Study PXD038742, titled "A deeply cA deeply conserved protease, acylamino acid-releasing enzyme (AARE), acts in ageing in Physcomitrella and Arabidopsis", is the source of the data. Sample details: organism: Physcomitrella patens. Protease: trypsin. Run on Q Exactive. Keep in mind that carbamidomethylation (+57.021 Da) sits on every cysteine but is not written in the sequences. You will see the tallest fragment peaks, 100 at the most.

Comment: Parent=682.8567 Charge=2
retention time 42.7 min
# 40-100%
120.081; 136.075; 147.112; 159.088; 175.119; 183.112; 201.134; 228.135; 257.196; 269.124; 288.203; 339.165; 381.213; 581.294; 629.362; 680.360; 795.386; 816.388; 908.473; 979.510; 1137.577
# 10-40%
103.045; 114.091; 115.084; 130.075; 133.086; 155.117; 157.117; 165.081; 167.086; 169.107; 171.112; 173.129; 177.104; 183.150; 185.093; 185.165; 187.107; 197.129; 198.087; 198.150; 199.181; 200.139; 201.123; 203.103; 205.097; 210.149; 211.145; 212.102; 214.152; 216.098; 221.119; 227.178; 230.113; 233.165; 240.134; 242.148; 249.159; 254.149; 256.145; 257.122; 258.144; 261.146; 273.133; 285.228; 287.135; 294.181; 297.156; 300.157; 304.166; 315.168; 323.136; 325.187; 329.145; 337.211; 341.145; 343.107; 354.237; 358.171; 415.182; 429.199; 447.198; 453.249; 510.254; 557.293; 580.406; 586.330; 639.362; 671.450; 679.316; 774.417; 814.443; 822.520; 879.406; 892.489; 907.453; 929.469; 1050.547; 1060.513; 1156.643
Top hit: GAVSAALDVAESFK [secure]
Modifications: none; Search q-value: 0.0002; From protein: ZFYVE26-like TPR repeats domain-containing protein (LOC112295824, A0A2K1IWX3); Neutral mass: 1363.699 Da; Residues whose order the peaks leave open: G1-V3
Labelled peaks: imm(F) 120.081, y1 147.112, a3 200.139, internal SAA-18 212.102, b3 228.135, internal SAA 230.113, internal AVS-18 240.134, internal AVS 258.144, y2 294.181, b4-18 297.156, internal ALD 300.157, b4 315.168, y3 381.213, internal DVAE 415.182, y4 510.254, y5 581.294, y6 680.360, y7 795.386, y8 908.473, y9 979.510, y10 1050.547, y11 1137.577